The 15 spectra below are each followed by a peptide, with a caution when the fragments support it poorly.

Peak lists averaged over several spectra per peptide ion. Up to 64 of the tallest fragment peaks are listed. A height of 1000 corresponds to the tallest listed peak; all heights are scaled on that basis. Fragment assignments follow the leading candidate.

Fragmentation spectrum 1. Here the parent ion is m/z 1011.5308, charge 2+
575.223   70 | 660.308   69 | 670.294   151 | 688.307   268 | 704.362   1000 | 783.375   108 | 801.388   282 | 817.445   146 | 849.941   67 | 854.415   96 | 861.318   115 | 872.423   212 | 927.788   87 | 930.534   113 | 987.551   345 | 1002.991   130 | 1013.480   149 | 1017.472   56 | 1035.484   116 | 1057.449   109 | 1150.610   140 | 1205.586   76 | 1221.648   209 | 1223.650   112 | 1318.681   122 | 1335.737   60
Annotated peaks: 704.36 -> y6, 817.45 -> y7 +I, 930.53 -> y8 +L, 987.55 -> y9 +G, 1150.61 -> y10 +Y, 1221.65 -> y11 +A, 575.22 -> b6, 688.31 -> b7 +L, 801.39 -> b8 +I, 872.42 -> b9 +A, 1035.48 -> b10 +Y, 1205.59 -> b12 +GL, 1318.68 -> b13 +I, 670.29 -> b7-H2O, 783.38 -> b8-H2O, 854.42 -> b9-H2O, 1017.47 -> b10-H2O, 660.31 -> a7
Possible identities:
* SVESGDLIAYGLIPEFVGR - 0.90
Formula: C92H144N22O29
Bonds covered: 8 of 18

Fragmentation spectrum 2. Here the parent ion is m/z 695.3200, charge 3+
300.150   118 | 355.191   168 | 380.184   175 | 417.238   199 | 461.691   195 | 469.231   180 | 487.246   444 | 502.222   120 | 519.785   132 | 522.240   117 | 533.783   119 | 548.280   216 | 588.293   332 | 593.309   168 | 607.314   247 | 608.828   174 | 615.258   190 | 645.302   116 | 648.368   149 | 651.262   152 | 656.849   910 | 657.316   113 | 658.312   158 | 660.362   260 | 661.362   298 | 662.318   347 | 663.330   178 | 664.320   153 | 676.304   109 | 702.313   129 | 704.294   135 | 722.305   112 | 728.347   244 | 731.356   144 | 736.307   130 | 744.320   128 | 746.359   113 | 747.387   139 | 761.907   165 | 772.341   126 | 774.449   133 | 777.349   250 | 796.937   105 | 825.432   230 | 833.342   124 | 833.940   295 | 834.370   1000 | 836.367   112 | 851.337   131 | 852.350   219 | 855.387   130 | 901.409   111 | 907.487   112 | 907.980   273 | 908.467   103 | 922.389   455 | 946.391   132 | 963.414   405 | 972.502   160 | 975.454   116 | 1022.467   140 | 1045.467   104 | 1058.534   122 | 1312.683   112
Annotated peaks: 487.25 -> y6, 588.29 -> y7 +T, 746.36 -> y9 +SA, 522.24 -> b4, 651.26 -> b5 +E, 722.31 -> b6 +A, 851.34 -> b7 +E, 922.39 -> b8 +A, 469.23 -> y6-H2O, 728.35 -> y9-H2O, 1045.47 -> y12-H2O, 704.29 -> b6-H2O, 833.34 -> b7-H2O, 300.15 -> EAV internal
Possible identities:
* TSFWEAEAVTSESATPAGATA - 0.90
Formula: C90H134N22O35
Bonds covered: 8 of 20

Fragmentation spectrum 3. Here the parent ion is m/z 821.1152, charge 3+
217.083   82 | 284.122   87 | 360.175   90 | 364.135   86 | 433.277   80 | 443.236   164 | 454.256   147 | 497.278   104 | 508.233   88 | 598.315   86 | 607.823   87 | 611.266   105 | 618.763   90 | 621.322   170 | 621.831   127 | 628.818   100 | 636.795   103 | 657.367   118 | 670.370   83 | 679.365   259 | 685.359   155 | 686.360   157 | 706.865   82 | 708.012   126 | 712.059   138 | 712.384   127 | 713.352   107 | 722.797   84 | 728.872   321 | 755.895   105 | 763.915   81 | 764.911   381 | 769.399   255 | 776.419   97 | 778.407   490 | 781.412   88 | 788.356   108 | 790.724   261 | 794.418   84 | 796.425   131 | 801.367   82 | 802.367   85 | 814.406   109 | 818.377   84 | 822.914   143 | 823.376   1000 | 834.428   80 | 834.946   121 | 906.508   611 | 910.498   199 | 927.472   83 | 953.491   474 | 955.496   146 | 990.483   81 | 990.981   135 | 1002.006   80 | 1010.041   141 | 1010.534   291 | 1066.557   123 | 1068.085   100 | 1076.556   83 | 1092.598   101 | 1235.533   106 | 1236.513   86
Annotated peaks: 906.51 -> y8, 1092.60 -> y10 +SV, 679.37 -> y12^2 +HQ, 834.43 -> y15^2 +NPV, 953.49 -> y17^2 +TH, 1010.04 -> y18^2 +L, 1066.56 -> y19^2 +L, 217.08 -> b2 +SE, 443.24 -> b4 +LL, 657.37 -> b6 +LT, 794.42 -> b7 +H, 621.32 -> b11^2, 685.36 -> b12^2 +Q, 728.87 -> b13^2 +S, 778.41 -> b14^2 +V, 670.37 -> y12-H2O^2, 776.42 -> b7-H2O, 769.40 -> b14-H2O^2, 621.83 -> b11^2 isotope, 1010.53 -> y18^2 isotope
Possible identities:
* SELLLTHNPVHQSVPVLLHGDR - 0.99
Formula: C109H177N33O32
Bonds covered: 11 of 21

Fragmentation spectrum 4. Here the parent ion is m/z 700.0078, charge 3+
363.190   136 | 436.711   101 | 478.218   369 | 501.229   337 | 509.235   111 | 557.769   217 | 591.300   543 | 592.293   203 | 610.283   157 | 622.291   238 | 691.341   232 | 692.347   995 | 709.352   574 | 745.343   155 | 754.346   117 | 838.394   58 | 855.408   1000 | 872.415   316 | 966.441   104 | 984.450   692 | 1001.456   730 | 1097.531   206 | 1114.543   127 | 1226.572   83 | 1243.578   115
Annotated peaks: 363.19 -> y3 +STR, 478.22 -> y4 +D, 591.30 -> y5 +L, 692.35 -> y6 +T, 855.41 -> y7 +Y, 984.45 -> y8 +E, 1097.53 -> y9 +I, 1226.57 -> y10 +E, 509.24 -> b6, 610.28 -> b7 +T, 709.35 -> b8 +V, 872.42 -> b9 +Y, 436.71 -> b9^2, 1001.46 -> b10 +E, 501.23 -> b10^2, 1114.54 -> b11 +I, 557.77 -> b11^2, 1243.58 -> b12 +E, 622.29 -> b12^2, 754.35 -> b14^2 +YT, 966.44 -> y8-H2O, 691.34 -> b8-H2O, 745.34 -> b14-H2O^2, 592.29 -> y5 isotope
Possible identities:
* SGHGGLTVYEIEYTLDSTR - 0.99
Formula: C91H140N24O33
Bonds covered: 11 of 18

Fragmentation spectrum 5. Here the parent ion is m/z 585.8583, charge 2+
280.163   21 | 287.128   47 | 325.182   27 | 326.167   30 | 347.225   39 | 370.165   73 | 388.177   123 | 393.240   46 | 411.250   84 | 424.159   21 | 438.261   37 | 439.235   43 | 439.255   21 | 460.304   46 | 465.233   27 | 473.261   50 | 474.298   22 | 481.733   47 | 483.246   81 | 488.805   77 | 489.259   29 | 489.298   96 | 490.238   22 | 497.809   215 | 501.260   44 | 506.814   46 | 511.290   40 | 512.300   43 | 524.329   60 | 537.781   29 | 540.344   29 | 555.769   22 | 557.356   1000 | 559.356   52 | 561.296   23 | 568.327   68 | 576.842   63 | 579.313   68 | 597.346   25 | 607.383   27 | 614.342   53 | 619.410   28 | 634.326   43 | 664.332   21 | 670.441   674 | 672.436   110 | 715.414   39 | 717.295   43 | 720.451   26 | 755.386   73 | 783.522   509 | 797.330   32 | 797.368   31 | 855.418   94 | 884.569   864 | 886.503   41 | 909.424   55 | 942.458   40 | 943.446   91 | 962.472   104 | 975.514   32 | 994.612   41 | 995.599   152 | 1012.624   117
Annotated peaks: 347.23 -> y3 +TVK, 460.30 -> y4 +L, 557.36 -> y5 +P, 670.44 -> y6 +L, 783.52 -> y7 +L, 884.57 -> y8 +T, 1012.62 -> y9 +Q, 506.81 -> y9^2, 287.13 -> b3 +SAQ, 388.18 -> b4 +T, 501.26 -> b5 +L, 614.34 -> b6 +L, 994.61 -> y9-H2O, 995.60 -> y9-NH3, 497.81 -> y9-H2O^2, 370.17 -> b4-H2O, 483.25 -> b5-H2O, 473.26 -> a5, 576.84 -> p-H2O^2, 411.25 -> PLTV internal
Possible identities:
* SAQTLLPLTVK - 0.99
Formula: C53H95N13O16
Bonds covered: 7 of 10

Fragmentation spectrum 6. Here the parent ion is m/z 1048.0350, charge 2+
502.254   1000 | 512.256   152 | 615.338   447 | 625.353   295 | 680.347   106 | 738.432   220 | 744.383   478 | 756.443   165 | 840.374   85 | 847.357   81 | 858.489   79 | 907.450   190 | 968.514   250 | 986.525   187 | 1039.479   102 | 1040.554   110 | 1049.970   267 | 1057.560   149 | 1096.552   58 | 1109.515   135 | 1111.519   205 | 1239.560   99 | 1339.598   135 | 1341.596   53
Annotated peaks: 502.25 -> y4, 615.34 -> y5 +I, 744.38 -> y6 +E, 907.45 -> y7 +Y, 1109.52 -> y9 +AM, 1339.60 -> y11 +TE, 756.44 -> b7, 986.53 -> b9 +TE, 1057.56 -> b10 +A, 512.26 -> b5-H2O, 625.35 -> b6-H2O, 738.43 -> b7-H2O, 968.51 -> b9-H2O
Possible identities:
* SILESILTEAMYEIPETR - 0.90
Formula: C92H151N21O32S
Bonds covered: 7 of 17

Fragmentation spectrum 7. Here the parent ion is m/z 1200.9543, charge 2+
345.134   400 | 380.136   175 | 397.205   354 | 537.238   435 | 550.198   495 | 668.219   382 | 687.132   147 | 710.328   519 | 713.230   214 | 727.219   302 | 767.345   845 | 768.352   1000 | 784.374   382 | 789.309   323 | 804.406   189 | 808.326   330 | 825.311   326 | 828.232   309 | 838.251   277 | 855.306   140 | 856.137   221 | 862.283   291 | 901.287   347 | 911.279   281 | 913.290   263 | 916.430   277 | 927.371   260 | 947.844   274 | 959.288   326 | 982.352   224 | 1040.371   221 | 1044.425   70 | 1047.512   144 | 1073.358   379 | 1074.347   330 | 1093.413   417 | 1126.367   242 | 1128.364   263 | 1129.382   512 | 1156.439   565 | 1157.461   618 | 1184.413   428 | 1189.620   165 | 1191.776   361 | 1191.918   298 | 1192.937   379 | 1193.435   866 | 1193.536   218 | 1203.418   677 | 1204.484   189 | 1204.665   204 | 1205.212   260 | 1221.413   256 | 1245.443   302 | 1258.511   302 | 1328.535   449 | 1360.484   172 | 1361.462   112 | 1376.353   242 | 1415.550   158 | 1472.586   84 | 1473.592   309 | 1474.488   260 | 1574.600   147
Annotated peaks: 397.21 -> y3 +YSK, 710.33 -> y6 +PTD, 767.35 -> y7 +G, 927.37 -> y8 +C[Carbamidomethyl], 1156.44 -> y10 +DN, 1328.54 -> y12 +AT, 1415.55 -> y13 +S, 1472.59 -> y14 +G, 345.13 -> b3 +TDQ, 668.22 -> b5 +YC[Carbamidomethyl], 828.23 -> b6 +C[Carbamidomethyl], 1073.36 -> b9 +TGS, 1245.44 -> b11 +AT, 1360.48 -> b12 +D, 1474.49 -> b13 +N, 911.28 -> b7-H2O, 1126.37 -> b10-H2O, 1191.92 -> p-H2O^2, 380.14 -> TDY internal, 1074.35 -> b9 isotope, 1157.46 -> y10 isotope
Possible identities:
* TDQYC[Carbamidomethyl]C[Carbamidomethyl]TGSATDNC[Carbamidomethyl]GPTDYSK - 0.99
Formula: C94H141N27O41S3
Bonds covered: 12 of 20

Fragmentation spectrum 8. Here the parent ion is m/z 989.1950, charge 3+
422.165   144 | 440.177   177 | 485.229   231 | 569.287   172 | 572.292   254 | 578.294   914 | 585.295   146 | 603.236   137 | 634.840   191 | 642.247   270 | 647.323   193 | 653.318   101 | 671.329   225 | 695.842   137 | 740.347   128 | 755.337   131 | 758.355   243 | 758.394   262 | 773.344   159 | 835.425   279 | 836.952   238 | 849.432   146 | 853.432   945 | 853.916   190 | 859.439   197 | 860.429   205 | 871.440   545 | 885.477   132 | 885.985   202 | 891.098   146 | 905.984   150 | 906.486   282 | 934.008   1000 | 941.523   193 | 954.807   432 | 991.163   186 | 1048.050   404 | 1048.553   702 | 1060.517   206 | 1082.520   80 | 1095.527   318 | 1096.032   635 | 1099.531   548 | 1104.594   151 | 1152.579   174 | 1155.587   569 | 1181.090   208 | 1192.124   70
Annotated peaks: 572.29 -> y6, 758.39 -> y8 +SV, 859.44 -> y9 +T, 1155.59 -> y12 +PAQ, 578.29 -> y12^2, 634.84 -> y13^2 +L, 836.95 -> y17^2, 885.48 -> y18^2 +P, 934.01 -> y19^2 +P, 1048.05 -> y21^2 +PM, 1104.59 -> y22^2 +L, 485.23 -> b6, 671.33 -> b8 +VS, 758.36 -> b9 +S, 871.44 -> b10 +L, 1099.53 -> b12 +PM, 569.29 -> y12-H2O^2, 653.32 -> b8-H2O, 740.35 -> b9-H2O, 853.43 -> b10-H2O, 860.43 -> y9 isotope, 885.99 -> y18^2 isotope, 1048.55 -> y21^2 isotope
Possible identities:
* SAPASAVSSLPMPPPPPLLPAQTSVPDAAAK - 0.90
Formula: C133H217N33O41S
Bonds covered: 12 of 30

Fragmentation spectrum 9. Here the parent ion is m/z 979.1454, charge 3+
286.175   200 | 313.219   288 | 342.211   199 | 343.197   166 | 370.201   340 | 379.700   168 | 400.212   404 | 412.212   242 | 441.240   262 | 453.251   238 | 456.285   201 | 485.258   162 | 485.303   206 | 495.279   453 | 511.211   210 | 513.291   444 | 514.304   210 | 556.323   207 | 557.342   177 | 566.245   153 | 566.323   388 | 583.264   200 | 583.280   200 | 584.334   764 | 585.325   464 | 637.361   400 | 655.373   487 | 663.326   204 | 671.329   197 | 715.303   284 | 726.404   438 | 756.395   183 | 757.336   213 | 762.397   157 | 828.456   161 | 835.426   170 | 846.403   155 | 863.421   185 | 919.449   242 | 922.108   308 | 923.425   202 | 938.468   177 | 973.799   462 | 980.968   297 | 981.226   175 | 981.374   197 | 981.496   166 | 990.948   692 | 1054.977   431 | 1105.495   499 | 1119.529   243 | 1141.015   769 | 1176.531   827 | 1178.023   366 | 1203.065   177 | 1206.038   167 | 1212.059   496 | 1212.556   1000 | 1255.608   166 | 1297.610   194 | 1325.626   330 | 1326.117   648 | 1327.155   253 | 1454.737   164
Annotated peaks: 756.40 -> y6, 919.45 -> y7 +Y, 1119.53 -> y9 +EA, 1054.98 -> y17^2, 1105.50 -> y18^2 +T, 1141.02 -> y19^2 +A, 1176.53 -> y20^2 +A, 1212.06 -> y21^2 +A, 1325.63 -> y24^2 +GGL, 286.18 -> b3 +TAL, 343.20 -> b4 +G, 400.21 -> b5 +G, 513.29 -> b6 +L, 584.33 -> b7 +A, 655.37 -> b8 +A, 726.40 -> b9 +A, 370.20 -> y6-NH3^2, 1203.07 -> y21-H2O^2, 495.28 -> b6-H2O, 566.32 -> b7-H2O, 637.36 -> b8-H2O, 938.47 -> b11-H2O, 485.30 -> a6, 583.26 -> PELDQ internal, 514.30 -> b6 isotope, 1212.56 -> y21^2 isotope, 1326.12 -> y24^2 isotope
Possible identities:
* TALGGLAAATEPELDQFMEAYHEMLVK - 0.90
Formula: C130H203N31O42S2
Bonds covered: 11 of 26
Taxon: Zea mays

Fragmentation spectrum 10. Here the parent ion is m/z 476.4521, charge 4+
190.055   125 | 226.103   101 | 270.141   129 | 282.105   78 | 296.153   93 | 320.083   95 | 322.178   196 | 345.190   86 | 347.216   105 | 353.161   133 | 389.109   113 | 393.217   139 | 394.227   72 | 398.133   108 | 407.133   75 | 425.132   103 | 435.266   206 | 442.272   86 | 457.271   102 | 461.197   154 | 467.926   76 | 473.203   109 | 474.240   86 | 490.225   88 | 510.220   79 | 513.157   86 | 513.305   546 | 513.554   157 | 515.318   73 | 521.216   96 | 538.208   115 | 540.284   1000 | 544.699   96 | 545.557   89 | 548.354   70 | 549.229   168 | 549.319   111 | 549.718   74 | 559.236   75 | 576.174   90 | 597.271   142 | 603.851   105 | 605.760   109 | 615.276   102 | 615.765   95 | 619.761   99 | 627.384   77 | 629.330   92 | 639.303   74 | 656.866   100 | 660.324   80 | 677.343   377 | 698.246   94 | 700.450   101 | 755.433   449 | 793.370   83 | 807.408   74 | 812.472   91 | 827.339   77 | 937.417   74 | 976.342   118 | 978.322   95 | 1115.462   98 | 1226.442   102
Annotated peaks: 322.18 -> y2 +FR, 393.22 -> y3 +A, 540.28 -> y4 +F, 677.34 -> y5 +H, 1115.46 -> y8 +C[Carbamidomethyl]YD, 1226.44 -> b10, 660.32 -> y5-NH3, 937.42 -> y7-H2O, 549.23 -> y8-H2O^2, 549.72 -> y8-NH3^2, 605.76 -> y9-H2O^2, 425.13 -> DGDH internal, 576.17 -> C[Carbamidomethyl]YDH internal, 394.23 -> y3 isotope
Possible identities:
* SYDGDHIC[Carbamidomethyl]YDHFAFR - 0.90
Formula: C85H111N23O26S
Bonds covered: 5 of 14

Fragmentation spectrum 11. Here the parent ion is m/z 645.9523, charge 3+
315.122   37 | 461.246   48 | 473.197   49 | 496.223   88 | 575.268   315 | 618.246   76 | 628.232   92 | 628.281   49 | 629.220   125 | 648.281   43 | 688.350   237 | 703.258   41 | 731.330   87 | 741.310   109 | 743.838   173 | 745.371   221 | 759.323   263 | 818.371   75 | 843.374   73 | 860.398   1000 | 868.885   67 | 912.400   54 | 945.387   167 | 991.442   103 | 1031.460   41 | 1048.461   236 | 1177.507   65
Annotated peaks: 575.27 -> y5, 688.35 -> y6 +L, 745.37 -> y7 +G, 860.40 -> y8 +N[Deamidated], 991.44 -> y9 +M, 496.22 -> y9^2, 1048.46 -> y10 +G, 1177.51 -> y11 +E, 759.32 -> b7, 945.39 -> b9 +EG, 843.37 -> y8-NH3, 628.23 -> b6-H2O, 629.22 -> b6-NH3, 741.31 -> b7-H2O, 731.33 -> a7
Possible identities:
* QAMEDAIEGMN[Deamidated]GLDLDGR - 0.90
Formula: C77H126N22O32S2
Bonds covered: 7 of 17

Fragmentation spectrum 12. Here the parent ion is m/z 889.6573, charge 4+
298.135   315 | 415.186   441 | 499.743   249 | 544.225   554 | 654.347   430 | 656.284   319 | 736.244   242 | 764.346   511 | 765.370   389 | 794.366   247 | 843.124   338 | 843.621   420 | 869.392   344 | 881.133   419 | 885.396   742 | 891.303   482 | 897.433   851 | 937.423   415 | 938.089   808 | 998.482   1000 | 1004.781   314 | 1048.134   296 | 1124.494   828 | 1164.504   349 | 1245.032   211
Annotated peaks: 654.35 -> y6, 897.43 -> y8 +DQ, 998.48 -> y9 +T, 499.74 -> y9^2, 937.42 -> y26^3, 1004.78 -> y28^3 +TT, 843.12 -> y32^4, 415.19 -> b5, 544.23 -> b6 +E, 765.37 -> y7-NH3, 656.28 -> y12-NH3^2, 885.40 -> p-NH3^4
Possible identities:
* SVGGNETTGNMDSNAHLQLIGMDSQTDQSSVHPK - 0.60

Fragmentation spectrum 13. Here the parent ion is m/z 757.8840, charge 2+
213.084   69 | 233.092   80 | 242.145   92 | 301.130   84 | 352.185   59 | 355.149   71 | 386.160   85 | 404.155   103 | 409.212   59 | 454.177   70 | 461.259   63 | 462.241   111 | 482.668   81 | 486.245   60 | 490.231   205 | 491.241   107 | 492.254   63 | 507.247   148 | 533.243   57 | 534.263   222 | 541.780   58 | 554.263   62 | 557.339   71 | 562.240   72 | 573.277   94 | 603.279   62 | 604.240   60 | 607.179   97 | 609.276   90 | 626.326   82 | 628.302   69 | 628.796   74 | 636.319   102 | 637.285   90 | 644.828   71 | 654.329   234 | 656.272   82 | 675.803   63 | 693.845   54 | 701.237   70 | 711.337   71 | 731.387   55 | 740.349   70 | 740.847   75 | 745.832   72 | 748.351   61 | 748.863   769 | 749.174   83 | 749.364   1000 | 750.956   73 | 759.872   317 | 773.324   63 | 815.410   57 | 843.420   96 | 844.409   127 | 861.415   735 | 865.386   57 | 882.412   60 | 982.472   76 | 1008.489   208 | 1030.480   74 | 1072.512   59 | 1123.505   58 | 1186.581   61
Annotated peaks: 534.26 -> y4, 861.42 -> y7 +PMV, 1008.49 -> y8 +F, 573.28 -> y9^2 +H, 693.85 -> y11^2 +LQ, 242.15 -> b2 +QL, 507.25 -> b4 +QH, 654.33 -> b5 +F, 882.41 -> b7 +PM, 491.24 -> b8^2 +V, 404.16 -> y3-NH3, 844.41 -> y7-NH3, 628.80 -> y10-NH3^2, 352.19 -> b3-H2O, 490.23 -> b4-NH3, 636.32 -> b5-H2O, 637.29 -> b5-NH3, 865.39 -> b7-NH3, 675.80 -> b11-H2O^2, 626.33 -> a5, 748.86 -> p-H2O^2, 749.36 -> p-NH3^2
Possible identities:
* QLQHFPMVIC[Carbamidomethyl]NK - 0.99
Formula: C67H107N19O17S2
Bonds covered: 7 of 11

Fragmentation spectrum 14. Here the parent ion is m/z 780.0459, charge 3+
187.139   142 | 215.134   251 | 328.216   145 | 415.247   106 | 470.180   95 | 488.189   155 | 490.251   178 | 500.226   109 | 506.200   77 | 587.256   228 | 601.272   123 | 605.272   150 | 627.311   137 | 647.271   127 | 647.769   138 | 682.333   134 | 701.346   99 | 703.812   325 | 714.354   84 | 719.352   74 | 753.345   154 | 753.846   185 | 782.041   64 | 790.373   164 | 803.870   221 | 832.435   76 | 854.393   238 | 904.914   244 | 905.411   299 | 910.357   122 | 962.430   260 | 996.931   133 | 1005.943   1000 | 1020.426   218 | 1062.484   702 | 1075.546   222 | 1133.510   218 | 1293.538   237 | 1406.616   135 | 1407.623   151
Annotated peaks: 490.25 -> y4, 627.31 -> y5 +H, 790.37 -> y6 +Y, 1020.43 -> y8 +DD, 1133.51 -> y9 +L, 1293.54 -> y10 +C[Carbamidomethyl], 647.27 -> y10^2, 1406.62 -> y11 +I, 703.81 -> y11^2, 753.35 -> y12^2 +V, 803.87 -> y13^2 +T, 854.39 -> y14^2 +T, 904.91 -> y15^2 +T, 962.43 -> y16^2 +D, 1005.94 -> y17^2 +S, 1062.48 -> y18^2 +I, 215.13 -> b2 +TL, 328.22 -> b3 +I, 415.25 -> b4 +S, 996.93 -> y17-H2O^2, 714.35 -> b7-H2O, 187.14 -> a2, 647.77 -> y10^2 isotope, 753.85 -> y12^2 isotope, 905.41 -> y15^2 isotope, 1407.62 -> y11 isotope
Possible identities:
* TLISDTTTVIC[Carbamidomethyl]LDDYHSLDR - 0.99
Formula: C99H160N26O37S
Bonds covered: 14 of 19

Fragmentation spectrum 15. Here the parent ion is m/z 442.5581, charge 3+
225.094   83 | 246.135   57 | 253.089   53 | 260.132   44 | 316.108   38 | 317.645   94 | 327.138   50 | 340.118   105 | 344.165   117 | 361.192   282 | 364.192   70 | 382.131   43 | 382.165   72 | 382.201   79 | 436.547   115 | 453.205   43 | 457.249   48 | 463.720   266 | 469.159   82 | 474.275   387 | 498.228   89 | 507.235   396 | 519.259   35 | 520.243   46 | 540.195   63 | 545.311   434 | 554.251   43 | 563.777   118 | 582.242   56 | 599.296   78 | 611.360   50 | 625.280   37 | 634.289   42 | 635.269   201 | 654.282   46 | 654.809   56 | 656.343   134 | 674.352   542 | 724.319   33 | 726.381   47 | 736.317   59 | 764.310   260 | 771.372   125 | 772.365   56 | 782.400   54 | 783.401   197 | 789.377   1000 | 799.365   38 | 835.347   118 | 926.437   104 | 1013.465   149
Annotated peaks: 361.19 -> y2 +WR, 474.28 -> y3 +L, 545.31 -> y4 +A, 674.35 -> y5 +E, 789.38 -> y6 +D, 926.44 -> y7 +H, 463.72 -> y7^2, 1013.47 -> y8 +S, 507.24 -> y8^2, 563.78 -> y9^2 +I, 599.30 -> y10^2 +A, 344.17 -> y2-NH3, 457.25 -> y3-NH3, 656.34 -> y5-H2O, 771.37 -> y6-H2O, 498.23 -> y8-H2O^2, 382.20 -> b4-H2O, 519.26 -> b5-H2O, 520.24 -> b5-NH3, 260.13 -> b5-H2O^2, 634.29 -> b6-H2O, 635.27 -> b6-NH3, 317.65 -> b6-H2O^2, 764.31 -> b7-NH3, 382.17 -> b7-H2O^2, 835.35 -> b8-NH3, 436.55 -> p-H2O^3, 225.09 -> SH internal, 253.09 -> HD internal, 316.11 -> DEA internal, 340.12 -> SHD internal, 382.13 -> HDE internal, 453.21 -> ISHD internal, 469.16 -> SHDE internal, 772.37 -> y6-H2O isotope
Possible identities:
* QAISHDEALWR - 0.99
Formula: C58H88N18O18
Bonds covered: 9 of 10

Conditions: Source species: Zea mays. Fragmentation type: CID.